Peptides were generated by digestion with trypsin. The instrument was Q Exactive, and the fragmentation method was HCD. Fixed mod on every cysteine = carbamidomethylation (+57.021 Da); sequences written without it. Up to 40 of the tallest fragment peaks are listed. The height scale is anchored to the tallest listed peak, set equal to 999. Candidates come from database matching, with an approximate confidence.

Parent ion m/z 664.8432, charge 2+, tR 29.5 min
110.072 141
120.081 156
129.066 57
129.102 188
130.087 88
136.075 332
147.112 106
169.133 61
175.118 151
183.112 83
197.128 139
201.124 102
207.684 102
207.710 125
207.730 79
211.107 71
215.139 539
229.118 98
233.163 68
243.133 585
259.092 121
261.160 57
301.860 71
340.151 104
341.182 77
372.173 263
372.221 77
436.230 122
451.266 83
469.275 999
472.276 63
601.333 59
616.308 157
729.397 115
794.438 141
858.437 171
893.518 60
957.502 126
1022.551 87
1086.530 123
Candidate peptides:
  IEEVELM(+15.99)PPQK, 0.99
Mods: oxidation on M7
Monoisotopic mass: 1327.6694 Da
Precursor mass error: +1.9 ppm
Backbone bonds with an ion: 8 of 10
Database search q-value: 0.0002
Observed mass: 1327.672 Da
Marked peaks: y1-18 at 129.102, y1-17 at 130.087, y1 at 147.112, int. EV-28 at 201.124, int. EV-18 at 211.107, a2 at 215.139, int. EV at 229.118, b2 at 243.133, int. EE at 259.092, b3 at 372.173, y3 at 372.221, y4-18 at 451.266, y4 at 469.275, y5 at 616.308, y6 at 729.397, y7-64 at 794.438, y7 at 858.437, y8 at 957.502, y9-64 at 1022.551, y9 at 1086.530